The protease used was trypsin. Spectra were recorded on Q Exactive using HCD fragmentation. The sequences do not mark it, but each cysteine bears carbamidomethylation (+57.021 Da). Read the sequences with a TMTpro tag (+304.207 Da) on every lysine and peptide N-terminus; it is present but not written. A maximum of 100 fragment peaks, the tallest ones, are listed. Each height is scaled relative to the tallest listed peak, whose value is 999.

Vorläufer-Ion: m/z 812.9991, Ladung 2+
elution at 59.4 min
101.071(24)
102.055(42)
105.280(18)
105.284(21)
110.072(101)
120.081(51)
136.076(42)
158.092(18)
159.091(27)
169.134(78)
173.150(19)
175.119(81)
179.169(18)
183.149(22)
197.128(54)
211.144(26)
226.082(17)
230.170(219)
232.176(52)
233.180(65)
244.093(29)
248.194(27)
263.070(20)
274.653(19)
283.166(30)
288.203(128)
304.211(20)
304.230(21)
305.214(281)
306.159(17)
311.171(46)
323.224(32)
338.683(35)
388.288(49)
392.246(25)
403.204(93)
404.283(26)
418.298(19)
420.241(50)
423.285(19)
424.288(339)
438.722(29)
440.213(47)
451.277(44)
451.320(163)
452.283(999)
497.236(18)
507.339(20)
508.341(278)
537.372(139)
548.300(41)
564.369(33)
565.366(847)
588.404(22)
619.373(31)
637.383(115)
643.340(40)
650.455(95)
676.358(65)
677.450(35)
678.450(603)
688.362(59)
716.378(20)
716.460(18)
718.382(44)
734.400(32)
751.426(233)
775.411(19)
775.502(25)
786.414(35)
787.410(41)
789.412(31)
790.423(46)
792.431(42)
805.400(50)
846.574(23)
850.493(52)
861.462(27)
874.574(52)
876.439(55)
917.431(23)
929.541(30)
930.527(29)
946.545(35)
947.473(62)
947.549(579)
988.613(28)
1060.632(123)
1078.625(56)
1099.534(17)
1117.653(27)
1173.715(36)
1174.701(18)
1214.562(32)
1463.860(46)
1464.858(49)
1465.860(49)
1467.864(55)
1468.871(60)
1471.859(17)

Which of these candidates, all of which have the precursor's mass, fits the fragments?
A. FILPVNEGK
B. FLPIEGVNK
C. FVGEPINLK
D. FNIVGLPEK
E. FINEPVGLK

Answer: A
The counts of b and y ions that match are 15 for A, 8 for B, 6 for C, 4 for D and 6 for E.

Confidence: near certain
Assigned peaks: 102.055 (E immonium); 120.081 (F immonium); 169.134 (int(PV-CO)); 183.149 (int(LP-CO)); 197.128 (int(PV)); 211.144 (int(LP)); 226.082 (int(NE-H2O)); 244.093 (int(NE)); 305.214 (intact tag); 311.171 (int(PVN)); 424.288 (a(1)); 440.213 (int(PVNE)); 451.320 (y(1)); 452.283 (b(1)); 497.236 (int(PVNEG)); 508.341 (y(2)); 537.372 (a(2)); 565.366 (b(2)); 619.373 (y(3)-H2O); 637.383 (y(3)); 650.455 (a(3)); 678.450 (b(3)); 734.400 (y(4)-NH3); 751.426 (y(4)); 775.502 (b(4)); 846.574 (a(5)); 850.493 (y(5)); 874.574 (b(5)); 929.541 (y(6)-H2O); 930.527 (y(6)-NH3); 947.549 (y(6)); 988.613 (b(6)); 1060.632 (y(7)); 1117.653 (b(7)); 1173.715 (y(8))
Probably mixed in: DQQEAALVDM(+15.99)VNDGVEDLR [z=3] - 175.119 (y(1)); 288.203 (y(2)); 548.300 (b(2)); 676.358 (b(3)); 688.362 (y(6)); 805.400 (b(4)); 876.439 (b(5)); 917.431 (y(8)); 947.473 (b(6))